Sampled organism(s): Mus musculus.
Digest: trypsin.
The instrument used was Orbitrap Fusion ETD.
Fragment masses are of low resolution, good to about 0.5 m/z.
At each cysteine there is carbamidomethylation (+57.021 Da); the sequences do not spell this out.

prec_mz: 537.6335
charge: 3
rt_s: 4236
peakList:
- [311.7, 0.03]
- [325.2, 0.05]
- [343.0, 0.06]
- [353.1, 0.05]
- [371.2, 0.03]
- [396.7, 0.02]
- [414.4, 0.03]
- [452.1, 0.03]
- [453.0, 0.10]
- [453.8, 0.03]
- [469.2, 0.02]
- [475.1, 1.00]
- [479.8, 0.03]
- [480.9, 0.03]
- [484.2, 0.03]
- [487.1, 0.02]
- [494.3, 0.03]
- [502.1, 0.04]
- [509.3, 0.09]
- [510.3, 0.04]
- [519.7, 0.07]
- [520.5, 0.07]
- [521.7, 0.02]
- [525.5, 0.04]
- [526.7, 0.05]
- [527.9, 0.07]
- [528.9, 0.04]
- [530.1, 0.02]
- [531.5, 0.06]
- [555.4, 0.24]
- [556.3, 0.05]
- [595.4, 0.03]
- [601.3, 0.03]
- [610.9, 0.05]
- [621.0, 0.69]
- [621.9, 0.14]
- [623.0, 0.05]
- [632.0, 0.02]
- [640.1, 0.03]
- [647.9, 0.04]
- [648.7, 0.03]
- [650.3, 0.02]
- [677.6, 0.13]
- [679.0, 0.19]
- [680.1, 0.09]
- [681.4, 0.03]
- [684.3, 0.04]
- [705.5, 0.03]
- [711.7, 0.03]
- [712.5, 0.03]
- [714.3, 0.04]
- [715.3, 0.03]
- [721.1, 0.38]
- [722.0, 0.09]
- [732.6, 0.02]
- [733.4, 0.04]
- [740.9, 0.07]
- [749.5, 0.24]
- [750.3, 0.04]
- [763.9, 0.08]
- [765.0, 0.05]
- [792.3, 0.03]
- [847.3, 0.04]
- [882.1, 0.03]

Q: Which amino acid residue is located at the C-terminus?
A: R, that is, arginine.

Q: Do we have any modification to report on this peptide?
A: No, nothing to report.

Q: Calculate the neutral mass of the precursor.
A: 1609.879 Da, where the mass equals 3 times (m/z − 1.00728).

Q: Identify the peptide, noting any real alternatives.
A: LGSIMAPLVQAAFHR
Estimated probability: 99%
Other contenders: n/a

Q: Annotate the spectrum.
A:
* 371.2 = b4
* 475.1 = y13-H2O+++
* 555.4 = y10++
* 601.3 = y5
* 621.0 = y11++
* 677.6 = y12++
* 721.1 = y13++
* 749.5 = y14++